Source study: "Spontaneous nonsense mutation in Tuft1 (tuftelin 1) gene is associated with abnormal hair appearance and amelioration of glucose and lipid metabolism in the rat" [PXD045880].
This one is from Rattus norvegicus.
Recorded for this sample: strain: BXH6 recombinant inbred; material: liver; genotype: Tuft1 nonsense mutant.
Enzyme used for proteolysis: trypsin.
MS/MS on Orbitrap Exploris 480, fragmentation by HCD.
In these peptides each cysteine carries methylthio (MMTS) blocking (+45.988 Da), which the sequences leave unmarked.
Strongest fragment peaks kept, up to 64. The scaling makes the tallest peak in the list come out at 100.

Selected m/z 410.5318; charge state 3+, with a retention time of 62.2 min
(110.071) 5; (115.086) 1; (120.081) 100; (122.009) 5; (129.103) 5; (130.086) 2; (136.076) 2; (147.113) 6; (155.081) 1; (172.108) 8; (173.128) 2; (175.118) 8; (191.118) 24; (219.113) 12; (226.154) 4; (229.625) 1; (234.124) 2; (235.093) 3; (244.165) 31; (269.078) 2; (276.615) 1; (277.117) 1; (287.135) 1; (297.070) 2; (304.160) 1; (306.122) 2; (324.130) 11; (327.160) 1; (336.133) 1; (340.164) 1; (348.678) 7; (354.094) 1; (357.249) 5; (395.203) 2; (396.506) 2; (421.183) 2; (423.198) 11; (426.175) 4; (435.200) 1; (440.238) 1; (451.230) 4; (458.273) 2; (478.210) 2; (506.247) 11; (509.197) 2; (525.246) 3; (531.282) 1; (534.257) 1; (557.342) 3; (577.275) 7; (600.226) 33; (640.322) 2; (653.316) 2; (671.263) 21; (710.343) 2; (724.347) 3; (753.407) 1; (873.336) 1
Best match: GEHVPGFCLPK (prob. 99%)
Mods: only the fixed ones
Calculated mass: 1228.5733 Da
Mass error: +0.2 ppm
Bond coverage: 8 of 10
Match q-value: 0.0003
Order not fixed by the main ion series: G1-H3
Assignments: {"147.11": "y1", "244.17": "y2", "357.25": "y3", "506.25": "y4", "653.32": "y5", "327.16": "y5(2+)", "710.34": "y6", "324.13": "b3", "423.20": "b4", "577.28": "b6", "724.35": "b7", "873.34": "b8", "129.10": "y1-18", "130.09": "y1-17", "226.15": "y2-18", "306.12": "b3-18", "395.20": "a4", "155.08": "internal PG", "269.08": "internal FC-28", "297.07": "internal FC", "354.09": "internal GFC", "110.07": "imm H", "120.08": "imm F"}